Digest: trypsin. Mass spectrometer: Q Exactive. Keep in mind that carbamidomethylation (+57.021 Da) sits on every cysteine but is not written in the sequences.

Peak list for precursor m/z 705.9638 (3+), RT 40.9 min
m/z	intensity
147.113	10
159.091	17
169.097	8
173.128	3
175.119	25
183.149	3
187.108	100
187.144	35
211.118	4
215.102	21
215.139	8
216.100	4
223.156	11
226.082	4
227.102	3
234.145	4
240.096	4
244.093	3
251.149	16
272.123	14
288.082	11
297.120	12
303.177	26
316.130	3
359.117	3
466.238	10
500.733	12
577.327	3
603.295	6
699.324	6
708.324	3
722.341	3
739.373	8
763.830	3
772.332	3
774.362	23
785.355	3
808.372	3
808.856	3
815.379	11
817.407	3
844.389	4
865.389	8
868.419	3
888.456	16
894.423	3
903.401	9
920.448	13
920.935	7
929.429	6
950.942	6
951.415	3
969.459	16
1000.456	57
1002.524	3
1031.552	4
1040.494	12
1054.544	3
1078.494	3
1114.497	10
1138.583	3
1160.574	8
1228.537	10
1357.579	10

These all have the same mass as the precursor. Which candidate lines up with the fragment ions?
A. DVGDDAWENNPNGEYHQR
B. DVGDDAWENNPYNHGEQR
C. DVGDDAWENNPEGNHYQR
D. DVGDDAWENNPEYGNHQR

C; DVGDDAWENNPEGNHYQR. A count of matched b and y ions gives 12 for A, 11 for B, 14 for C and 12 for D.

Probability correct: 99%
Marked peaks:
159.09 imm(W)
175.12 y1
187.11 a2
215.10 b2
226.08 internal EN-H2O
227.10 internal PE
244.09 internal EN
272.12 b3
288.08 internal GDD
303.18 y2
316.13 internal WE
359.12 internal GDDA
466.24 y3
500.73 y8++
603.30 y4
763.83 y12-NH3++
772.33 y12++
774.36 y6
903.40 y7
1000.46 y8
1114.50 y9
1228.54 y10
1357.58 y11